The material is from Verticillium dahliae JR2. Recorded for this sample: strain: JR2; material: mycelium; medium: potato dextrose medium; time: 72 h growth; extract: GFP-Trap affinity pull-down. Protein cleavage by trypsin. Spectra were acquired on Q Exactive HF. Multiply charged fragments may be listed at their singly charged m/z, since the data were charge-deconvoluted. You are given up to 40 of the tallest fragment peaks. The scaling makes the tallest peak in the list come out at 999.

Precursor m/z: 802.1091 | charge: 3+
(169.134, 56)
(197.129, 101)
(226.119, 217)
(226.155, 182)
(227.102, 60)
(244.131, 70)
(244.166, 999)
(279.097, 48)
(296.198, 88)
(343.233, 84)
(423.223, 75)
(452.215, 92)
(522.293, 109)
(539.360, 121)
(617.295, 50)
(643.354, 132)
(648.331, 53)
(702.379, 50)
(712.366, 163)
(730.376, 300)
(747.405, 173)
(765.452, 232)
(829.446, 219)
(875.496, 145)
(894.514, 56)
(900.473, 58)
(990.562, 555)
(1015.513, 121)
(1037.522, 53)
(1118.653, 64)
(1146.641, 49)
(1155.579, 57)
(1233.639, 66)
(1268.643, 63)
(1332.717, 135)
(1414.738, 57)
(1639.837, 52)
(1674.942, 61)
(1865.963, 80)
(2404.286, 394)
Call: [-17.0265]-QVYDKLVADGTIKPQPEPVVPK (confidence 99%)
Modified residues: cyclisation to pyroglutamate on the N-terminus
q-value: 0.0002
Observed mass: 2403.305 Da
Ion assignments:
mz,ion
169.134,internal PV-CO
197.129,internal PV
226.119,internal PQ
226.155,y2-H2O
227.102,internal PE
244.131,internal DK
244.166,y2
279.097,internal YD
296.198,internal PVV
343.233,y3
423.223,internal PEPV
452.215,internal PQPE
522.293,internal PEPVV
539.360,y5
617.295,b5
648.331,internal PQPEPV
702.379,a6
712.366,b6-H2O
730.376,b6
747.405,b14-H2O++
765.452,y7
829.446,b7
875.496,y8-H2O
894.514,y17++
900.473,b8
990.562,y9
1015.513,b9
1118.653,y10
1155.579,b11-H2O
1268.643,b12-H2O
1414.738,b13
1674.942,y16
1865.963,b17